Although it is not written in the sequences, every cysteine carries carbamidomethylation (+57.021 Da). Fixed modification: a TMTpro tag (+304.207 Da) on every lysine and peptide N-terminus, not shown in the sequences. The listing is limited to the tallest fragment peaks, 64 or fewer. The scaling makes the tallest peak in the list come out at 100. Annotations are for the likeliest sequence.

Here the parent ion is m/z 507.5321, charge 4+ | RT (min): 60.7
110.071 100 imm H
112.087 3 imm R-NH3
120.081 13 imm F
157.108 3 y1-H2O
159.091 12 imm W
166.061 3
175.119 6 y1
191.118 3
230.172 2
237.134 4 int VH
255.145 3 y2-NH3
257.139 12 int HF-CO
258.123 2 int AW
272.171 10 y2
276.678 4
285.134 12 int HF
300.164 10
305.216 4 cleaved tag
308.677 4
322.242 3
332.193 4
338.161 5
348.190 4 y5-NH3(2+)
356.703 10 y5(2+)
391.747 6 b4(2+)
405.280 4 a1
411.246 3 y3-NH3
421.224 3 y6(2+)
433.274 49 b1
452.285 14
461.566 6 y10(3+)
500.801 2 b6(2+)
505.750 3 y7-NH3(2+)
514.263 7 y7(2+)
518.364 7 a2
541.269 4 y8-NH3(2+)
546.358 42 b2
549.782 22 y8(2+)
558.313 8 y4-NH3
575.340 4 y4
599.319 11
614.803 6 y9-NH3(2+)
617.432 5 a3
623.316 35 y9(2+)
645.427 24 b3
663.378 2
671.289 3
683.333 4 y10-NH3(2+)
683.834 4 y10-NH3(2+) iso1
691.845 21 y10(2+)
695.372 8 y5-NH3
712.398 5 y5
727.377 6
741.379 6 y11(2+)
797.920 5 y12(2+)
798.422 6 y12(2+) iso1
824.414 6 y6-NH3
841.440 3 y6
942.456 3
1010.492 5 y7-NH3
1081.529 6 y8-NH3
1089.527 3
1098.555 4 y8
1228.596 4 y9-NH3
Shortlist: {"QLVHFAWEHFRPR": "very strong"}
Modifications: only the fixed ones
Formula: C90[13C]7H140N26[15N]2O20
Error: +0.9 ppm
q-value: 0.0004
Protein: Opioid growth factor receptor (OGFR, Q9NZT2)
Protein positions: 269-281
Order not shown by the fragments: F10-R11

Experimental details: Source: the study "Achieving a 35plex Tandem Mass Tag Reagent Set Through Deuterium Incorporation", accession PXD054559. organism=Homo sapiens. Proteins were proteolysed with trypsin. How were the ions fragmented? By HCD.